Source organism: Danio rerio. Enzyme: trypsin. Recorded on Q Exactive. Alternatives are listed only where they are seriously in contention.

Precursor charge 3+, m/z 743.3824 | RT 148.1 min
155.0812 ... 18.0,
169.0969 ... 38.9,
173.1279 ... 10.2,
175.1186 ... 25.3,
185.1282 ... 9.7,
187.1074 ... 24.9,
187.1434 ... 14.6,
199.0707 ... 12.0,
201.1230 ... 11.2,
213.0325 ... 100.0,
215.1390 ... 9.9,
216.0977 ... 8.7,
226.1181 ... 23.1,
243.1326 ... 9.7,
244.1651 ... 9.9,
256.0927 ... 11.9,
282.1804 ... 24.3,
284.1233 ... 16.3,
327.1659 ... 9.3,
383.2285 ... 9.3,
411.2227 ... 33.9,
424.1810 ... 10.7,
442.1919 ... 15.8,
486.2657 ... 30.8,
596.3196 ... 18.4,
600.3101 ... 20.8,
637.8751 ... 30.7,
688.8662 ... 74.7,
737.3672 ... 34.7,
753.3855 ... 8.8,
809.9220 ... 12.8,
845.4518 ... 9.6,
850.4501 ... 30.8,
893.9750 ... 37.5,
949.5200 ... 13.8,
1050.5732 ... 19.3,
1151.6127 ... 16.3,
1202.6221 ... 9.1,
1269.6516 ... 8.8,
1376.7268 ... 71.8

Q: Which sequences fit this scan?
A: DTGPAPALEPQTTVIHNPVDR 99%

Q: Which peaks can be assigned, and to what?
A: 155.0812 internal GP, 169.0969 internal PA, 173.1279 internal TV-CO, 175.1186 y1+, 185.1282 internal AL, 199.0707 b2-H2O+, 201.1230 internal TV, 215.1390 internal LE-CO, 226.1181 internal PQ, 243.1326 internal LE, 256.0927 b3-H2O+, 282.1804 internal PAL, 327.1659 internal PQT, 411.2227 internal PALE, 424.1810 b5-H2O+, 442.1919 b5+, 486.2657 y4+, 600.3101 y5+, 688.8662 y12++, 737.3672 y6+, 753.3855 y13++, 809.9220 y14++, 845.4518 y15++, 850.4501 y7+, 893.9750 y16++, 949.5200 y8+, 1050.5732 y9+, 1151.6127 y10+, 1376.7268 y12+

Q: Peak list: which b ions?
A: b5.